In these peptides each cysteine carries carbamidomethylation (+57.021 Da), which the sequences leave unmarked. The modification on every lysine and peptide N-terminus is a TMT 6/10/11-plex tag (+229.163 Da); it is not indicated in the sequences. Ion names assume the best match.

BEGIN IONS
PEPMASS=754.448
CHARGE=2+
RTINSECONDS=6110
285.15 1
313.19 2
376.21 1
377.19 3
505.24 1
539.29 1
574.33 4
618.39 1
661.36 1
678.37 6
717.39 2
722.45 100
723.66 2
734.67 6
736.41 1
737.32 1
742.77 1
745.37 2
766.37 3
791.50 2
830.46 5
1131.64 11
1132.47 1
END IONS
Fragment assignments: y6 678.37, y11 1131.64, b1 377.19, b5 717.39, b6 830.46, y11 isotope 1132.47
Possible sequences: {"M[Oxidation]PGSVIPPPLVR": "fairly high, 90%"}
Molecular formula: C66[13C]4H119N16[15N]O17S
Matched intensity: 18%
Backbone bonds with an ion: 3 of 11
Protein: Transcriptional repressor p66-alpha (GATAD2A, Q86YP4)
Location: 214-225
Species: Homo sapiens
Neutral mass: 1506.881 Da
Order not shown by the fragments: P2-V5, P7-R12

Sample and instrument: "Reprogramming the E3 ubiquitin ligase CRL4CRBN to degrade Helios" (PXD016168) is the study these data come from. Taxonomy: Homo sapiens. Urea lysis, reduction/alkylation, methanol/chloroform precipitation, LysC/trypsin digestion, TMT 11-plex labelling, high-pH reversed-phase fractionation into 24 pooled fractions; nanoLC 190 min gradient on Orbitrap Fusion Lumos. Sample details: run type: fraction series; strain: Jurkat; material: cells; health: T-cell acute lymphoblastic leukemia cell line; time: 4 hours; tmt channels: vehicle (DMSO) x3, ALV1 1 µM, ALV2 1 µM; fraction: 2. The digesting enzyme was trypsin. MS/MS on Orbitrap Fusion Lumos, fragmentation by CID. Fragment masses are of low resolution, good to about 0.5 m/z.